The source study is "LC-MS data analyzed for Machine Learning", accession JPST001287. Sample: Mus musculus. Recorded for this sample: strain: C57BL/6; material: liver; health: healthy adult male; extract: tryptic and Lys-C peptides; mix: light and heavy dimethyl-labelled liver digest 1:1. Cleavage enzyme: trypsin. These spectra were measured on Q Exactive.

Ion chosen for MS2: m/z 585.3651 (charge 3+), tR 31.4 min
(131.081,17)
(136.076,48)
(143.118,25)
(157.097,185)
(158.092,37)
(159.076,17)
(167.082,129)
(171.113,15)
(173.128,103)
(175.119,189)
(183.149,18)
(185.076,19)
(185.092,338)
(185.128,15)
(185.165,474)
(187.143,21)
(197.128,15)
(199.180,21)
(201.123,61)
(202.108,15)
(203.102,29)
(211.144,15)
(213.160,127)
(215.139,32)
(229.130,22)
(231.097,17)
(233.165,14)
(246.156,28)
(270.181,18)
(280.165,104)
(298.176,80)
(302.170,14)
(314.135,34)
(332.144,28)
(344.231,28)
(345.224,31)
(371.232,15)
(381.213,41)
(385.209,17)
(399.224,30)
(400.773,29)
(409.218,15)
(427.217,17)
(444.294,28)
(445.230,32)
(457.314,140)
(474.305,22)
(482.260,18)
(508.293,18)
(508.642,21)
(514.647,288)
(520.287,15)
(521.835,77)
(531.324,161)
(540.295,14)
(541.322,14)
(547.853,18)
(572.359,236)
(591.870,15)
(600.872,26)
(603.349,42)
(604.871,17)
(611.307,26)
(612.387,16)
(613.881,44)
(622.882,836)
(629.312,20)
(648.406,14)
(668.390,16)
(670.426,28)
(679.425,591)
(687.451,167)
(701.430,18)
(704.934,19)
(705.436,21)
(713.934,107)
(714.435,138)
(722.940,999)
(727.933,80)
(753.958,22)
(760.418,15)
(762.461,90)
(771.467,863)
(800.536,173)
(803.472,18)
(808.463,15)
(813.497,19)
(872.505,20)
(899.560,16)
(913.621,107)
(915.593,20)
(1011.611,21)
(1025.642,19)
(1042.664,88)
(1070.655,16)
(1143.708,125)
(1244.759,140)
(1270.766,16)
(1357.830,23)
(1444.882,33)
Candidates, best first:
1. VLPSITTEILK[Dimethyl]SVVAR | 90%
Mods: dimethylation on K11
Precursor mass error: +1.2 ppm
Protein match: Prohibitin 1 (Phb1, P67778)
Position in protein: 118-133
Organism: Mus musculus
Observed mass: 1753.073 Da
Residues the ladder does not order: V1-L2
Fragment annotation: 175.12: y1; 246.16: y2; 345.22: y3; 444.29: y4; 531.32: y5; 687.45: y6; 344.23: y6++; 800.54: y7; 400.77: y7++; 913.62: y8; 457.31: y8++; 1042.66: y9; 521.84: y9++; 1143.71: y10; 572.36: y10++; 1244.76: y11; 622.88: y11++; 1357.83: y12; 679.43: y12++; 1444.88: y13; 722.94: y13++; 771.47: y14++; 514.65: y14+++; 213.16: b2; 612.39: b11++; 705.44: b13++; 158.09: y1-NH3; 229.13: y2-NH3; 670.43: y6-NH3; 1025.64: y9-NH3; 613.88: y11-H2O++; 713.93: y13-H2O++; 762.46: y14-H2O++; 185.17: a2; 143.12: VA-CO internal; 157.10: PS-CO internal; 167.08: PS-H2O internal; 171.11: VA internal; 173.13: SI-CO internal; 183.15: LP-CO internal; 185.09: PS internal; 187.14: IT-CO internal; 197.13: IT-H2O internal; 201.12: SI internal; 203.10: TT internal; 211.14: LP internal; 215.14: IT internal; 231.10: TE internal; 270.18: VVA internal; 280.17: LPS-H2O internal; 298.18: LPS internal; 302.17: SIT internal; 314.14: TTE-H2O internal; 332.14: TTE internal; 399.22: PSIT internal; 445.23: ITTE internal; 629.31: PSITTE internal; 714.44: y13-H2O++ iso1